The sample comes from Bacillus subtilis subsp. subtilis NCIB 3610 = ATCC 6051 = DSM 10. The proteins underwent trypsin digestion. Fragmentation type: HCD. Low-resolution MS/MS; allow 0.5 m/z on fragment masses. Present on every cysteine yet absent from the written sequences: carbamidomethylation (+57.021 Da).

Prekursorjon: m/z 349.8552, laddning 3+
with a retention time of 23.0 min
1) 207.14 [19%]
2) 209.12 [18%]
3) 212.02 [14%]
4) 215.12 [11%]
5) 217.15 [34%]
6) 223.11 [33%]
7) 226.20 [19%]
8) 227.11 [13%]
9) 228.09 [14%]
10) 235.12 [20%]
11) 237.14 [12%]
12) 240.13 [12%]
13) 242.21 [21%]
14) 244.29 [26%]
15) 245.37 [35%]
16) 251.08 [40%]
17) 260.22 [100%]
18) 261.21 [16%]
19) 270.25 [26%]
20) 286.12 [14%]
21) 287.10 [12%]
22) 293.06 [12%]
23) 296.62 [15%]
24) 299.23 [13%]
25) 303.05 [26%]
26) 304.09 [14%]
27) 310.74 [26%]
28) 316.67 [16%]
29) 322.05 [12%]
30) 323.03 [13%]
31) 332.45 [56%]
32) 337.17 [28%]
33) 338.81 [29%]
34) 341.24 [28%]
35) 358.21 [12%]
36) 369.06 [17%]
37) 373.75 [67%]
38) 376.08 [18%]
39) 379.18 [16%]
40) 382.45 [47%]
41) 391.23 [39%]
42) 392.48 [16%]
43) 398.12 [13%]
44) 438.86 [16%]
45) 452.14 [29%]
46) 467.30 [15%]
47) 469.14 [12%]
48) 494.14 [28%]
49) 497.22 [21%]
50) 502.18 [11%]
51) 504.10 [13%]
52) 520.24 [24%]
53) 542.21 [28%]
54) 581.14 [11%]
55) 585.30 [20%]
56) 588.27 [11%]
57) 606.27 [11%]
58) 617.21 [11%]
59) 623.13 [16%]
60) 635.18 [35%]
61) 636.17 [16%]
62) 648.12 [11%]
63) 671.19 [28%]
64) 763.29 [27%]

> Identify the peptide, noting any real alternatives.
NGIKDEMIK
Match confidence: 0.99
Other candidates: none close

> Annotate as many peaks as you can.
260.22: y2, 391.23: y3, 520.24: y4, 635.18: y5, 763.29: y6, 382.45: y6++, 438.86: y7++, 467.30: y8++, 207.14: b4++, 636.17: y5 isotope

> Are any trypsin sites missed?
1 missed: after K4.